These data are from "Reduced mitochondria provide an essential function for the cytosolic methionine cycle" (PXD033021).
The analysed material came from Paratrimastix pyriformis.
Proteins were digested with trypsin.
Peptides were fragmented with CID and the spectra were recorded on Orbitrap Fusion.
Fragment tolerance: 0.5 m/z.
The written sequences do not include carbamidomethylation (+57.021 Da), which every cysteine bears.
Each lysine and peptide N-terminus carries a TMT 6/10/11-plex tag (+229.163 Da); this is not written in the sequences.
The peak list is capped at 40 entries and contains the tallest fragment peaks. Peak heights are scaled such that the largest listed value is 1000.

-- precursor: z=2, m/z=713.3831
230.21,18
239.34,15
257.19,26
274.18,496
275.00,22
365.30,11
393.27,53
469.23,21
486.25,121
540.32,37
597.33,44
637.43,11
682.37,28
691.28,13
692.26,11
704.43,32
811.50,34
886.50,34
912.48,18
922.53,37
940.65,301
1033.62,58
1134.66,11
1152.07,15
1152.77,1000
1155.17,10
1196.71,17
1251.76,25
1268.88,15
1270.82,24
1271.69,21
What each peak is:
274.18	y2 +VR
486.25	y4 +PD
886.50	y8
1033.62	y9 +F
393.27	b1 +Y
540.32	b2 +F
940.65	b6
1152.77	b8 +PD
1251.76	b9 +V
257.19	y2-NH3
469.23	y4-NH3
922.53	b6-H2O
1134.66	b8-H2O
365.30	a1
682.37	a4
704.43	p-H2O(2+)
Best hit: YFGLTEPDVR
P(correct): 99%
Other contenders: n/a
Mods: only the fixed ones
Elemental formula: C63[13C]4H101N14[15N]O19
Intensity explained: 89%
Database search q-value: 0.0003
From protein: FYR N-terminal domain-containing protein (PAPYR_10610, A0ABQ8U5L4)
Taxon: Paratrimastix pyriformis
Precursor neutral mass: 1424.752 Da